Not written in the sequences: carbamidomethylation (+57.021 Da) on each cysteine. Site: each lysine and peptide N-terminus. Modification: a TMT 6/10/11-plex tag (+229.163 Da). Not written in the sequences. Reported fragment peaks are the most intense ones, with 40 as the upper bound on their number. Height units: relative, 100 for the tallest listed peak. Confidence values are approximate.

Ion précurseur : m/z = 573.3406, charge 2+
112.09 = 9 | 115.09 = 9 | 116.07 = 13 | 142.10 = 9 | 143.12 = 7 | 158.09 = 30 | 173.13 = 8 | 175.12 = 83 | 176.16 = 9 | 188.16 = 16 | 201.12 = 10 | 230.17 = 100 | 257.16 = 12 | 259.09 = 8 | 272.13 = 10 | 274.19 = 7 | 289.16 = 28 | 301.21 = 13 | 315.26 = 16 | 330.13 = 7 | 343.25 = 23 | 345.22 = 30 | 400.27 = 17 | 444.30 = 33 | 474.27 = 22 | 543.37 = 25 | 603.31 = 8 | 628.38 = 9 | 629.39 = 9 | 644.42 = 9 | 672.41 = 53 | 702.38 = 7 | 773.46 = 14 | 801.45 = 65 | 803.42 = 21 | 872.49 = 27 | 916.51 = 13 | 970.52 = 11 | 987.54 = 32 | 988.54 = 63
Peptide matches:
#1 LTVEEAVR [99%]
Molecular formula: C47[13C]4H89N12[15N]O16
Calculated monoisotopic mass: 1144.6655 Da
Mass error: +1.0 ppm
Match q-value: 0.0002
Order not fixed by the main ion series: none
Annotation:
112.09 = 9 "imm. R-NH3" | 115.09 = 9 "n/a" | 116.07 = 13 "n/a" | 142.10 = 9 "n/a" | 143.12 = 7 "n/a" | 158.09 = 30 "y1-NH3" | 173.13 = 8 "int(TV-CO)" | 175.12 = 83 "y1" | 176.16 = 9 "n/a" | 188.16 = 16 "n/a" | 201.12 = 10 "int(TV)" | 230.17 = 100 "cleaved tag" | 257.16 = 12 "y2-NH3" | 259.09 = 8 "int(EE)" | 272.13 = 10 "n/a" | 274.19 = 7 "y2" | 289.16 = 28 "n/a" | 301.21 = 13 "n/a" | 315.26 = 16 "a1" | 330.13 = 7 "int(EEA)" | 343.25 = 23 "b1" | 345.22 = 30 "y3" | 400.27 = 17 "n/a" | 444.30 = 33 "b2" | 474.27 = 22 "y4" | 543.37 = 25 "b3" | 603.31 = 8 "y5" | 628.38 = 9 "n/a" | 629.39 = 9 "n/a" | 644.42 = 9 "a4" | 672.41 = 53 "b4" | 702.38 = 7 "y6" | 773.46 = 14 "a5" | 801.45 = 65 "b5" | 803.42 = 21 "y7" | 872.49 = 27 "b6" | 916.51 = 13 "n/a" | 970.52 = 11 "n/a" | 987.54 = 32 "n/a" | 988.54 = 63 "n/a"

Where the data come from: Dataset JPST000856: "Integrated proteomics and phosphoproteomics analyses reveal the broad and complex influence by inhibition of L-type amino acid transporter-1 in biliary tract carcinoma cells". Sampled organism(s): Homo sapiens. Conditions of this sample: strain: KKU-213; material: biliary tract cancer cells; extract: whole proteome. For digestion, trypsin was used. MS used: Q Exactive.